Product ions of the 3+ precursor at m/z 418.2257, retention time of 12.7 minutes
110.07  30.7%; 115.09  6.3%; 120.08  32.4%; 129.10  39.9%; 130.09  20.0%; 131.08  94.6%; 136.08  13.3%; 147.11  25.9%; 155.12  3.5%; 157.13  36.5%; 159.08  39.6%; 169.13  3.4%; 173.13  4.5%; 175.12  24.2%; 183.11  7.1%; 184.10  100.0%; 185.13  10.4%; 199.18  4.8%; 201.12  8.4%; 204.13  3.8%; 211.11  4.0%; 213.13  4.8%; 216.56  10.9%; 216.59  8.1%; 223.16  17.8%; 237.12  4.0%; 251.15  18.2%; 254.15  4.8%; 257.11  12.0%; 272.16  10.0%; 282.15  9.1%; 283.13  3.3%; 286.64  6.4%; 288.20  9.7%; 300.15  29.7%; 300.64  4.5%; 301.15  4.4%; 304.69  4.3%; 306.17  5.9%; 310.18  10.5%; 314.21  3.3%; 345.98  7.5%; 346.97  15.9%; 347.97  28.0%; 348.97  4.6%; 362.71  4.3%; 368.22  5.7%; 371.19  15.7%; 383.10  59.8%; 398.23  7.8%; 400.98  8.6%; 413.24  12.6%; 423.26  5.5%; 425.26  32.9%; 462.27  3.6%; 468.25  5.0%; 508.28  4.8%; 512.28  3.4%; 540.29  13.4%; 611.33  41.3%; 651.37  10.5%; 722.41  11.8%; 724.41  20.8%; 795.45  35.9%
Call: SAAK(+100.02)AIADHIR
Match probability: 90%
Monoisotopic mass: 1251.6571 Da
Mass error: -1.5 ppm
Explained intensity: 41%
Source protein: Malate dehydrogenase, cytoplasmic (Mdh1, P14152)
Protein positions: 245-255
Taxon: Mus musculus
Termini: one end was not made by the enzyme
Ion assignments: 110.07 -> imm H; 131.08 -> a2; 159.08 -> b2; 175.12 -> y1; 213.13 -> y3(2+); 288.20 -> y2; 300.15 -> int(IAD); 306.17 -> y5(2+); 362.71 -> y6(2+); 371.19 -> int(AAK(+100.02)); 398.23 -> y7(2+); 413.24 -> int(K(+100.02)AI); 425.26 -> y3; 512.28 -> y8(2+); 540.29 -> y4; 611.33 -> y5; 724.41 -> y6; 795.45 -> y7

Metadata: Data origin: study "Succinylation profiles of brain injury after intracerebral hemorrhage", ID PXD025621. The sample was taken from Mus musculus. Experimental condition: strain: C57BL/6; material: brain tissue; treatment: sham (saline injection); time: 3 days after surgery; extract: succinyllysine-enriched peptides. Cleavage enzyme: trypsin. Recorded with HCD fragmentation (instrument: Q Exactive HF).